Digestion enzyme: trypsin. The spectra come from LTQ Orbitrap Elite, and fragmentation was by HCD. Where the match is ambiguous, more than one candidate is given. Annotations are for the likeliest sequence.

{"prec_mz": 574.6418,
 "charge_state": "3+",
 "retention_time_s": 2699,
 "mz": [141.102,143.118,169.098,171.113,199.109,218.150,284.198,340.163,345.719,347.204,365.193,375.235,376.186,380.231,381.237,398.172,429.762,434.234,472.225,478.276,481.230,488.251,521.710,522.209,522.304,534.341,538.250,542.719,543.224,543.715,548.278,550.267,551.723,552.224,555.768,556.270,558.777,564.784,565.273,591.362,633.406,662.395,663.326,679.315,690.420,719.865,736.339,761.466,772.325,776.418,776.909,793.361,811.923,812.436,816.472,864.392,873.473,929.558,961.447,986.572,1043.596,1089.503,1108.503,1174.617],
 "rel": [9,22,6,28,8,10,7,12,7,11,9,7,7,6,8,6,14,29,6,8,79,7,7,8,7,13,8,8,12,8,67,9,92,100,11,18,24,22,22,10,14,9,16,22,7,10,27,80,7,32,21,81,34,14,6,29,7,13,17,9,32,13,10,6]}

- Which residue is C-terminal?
  Arginine, i.e. R.

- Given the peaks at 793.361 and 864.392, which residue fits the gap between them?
  Delta = 71.031; match: alanine (A) (residue mass 71.037).

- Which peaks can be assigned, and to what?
  347.204: y(3) +ATR
434.234: y(4) +S
548.278: y(5) +N
679.315: y(6) +M
340.163: y(6)^2+
736.339: y(7) +G
793.361: y(8) +G
864.392: y(9) +A
961.447: y(10) +P
481.230: y(10)^2+
1089.503: y(12) +GA
663.326: y(14)^2+ +HV
719.865: y(15)^2+ +I
811.923: y(17)^2+ +AI
171.113: b(2) +VA
284.198: b(3) +I
534.341: b(5) +IH
633.406: b(6) +V
690.420: b(7) +G
345.719: b(7)^2+
761.466: b(8) +A
381.237: b(8)^2+
429.762: b(9)^2+ +P
929.558: b(10) +A
986.572: b(11) +G
1043.596: b(12) +G
522.304: b(12)^2+
472.225: y(10)-18^2+
143.118: a(2)
141.102: internal AP-28
169.098: internal AP
365.193: internal HVGA

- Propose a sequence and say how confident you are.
  VAIIHVGAPAGGMNSATR - 99%

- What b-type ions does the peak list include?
  b2, b3, b5, b6, b7, b8, b9, b10, b11 and b12.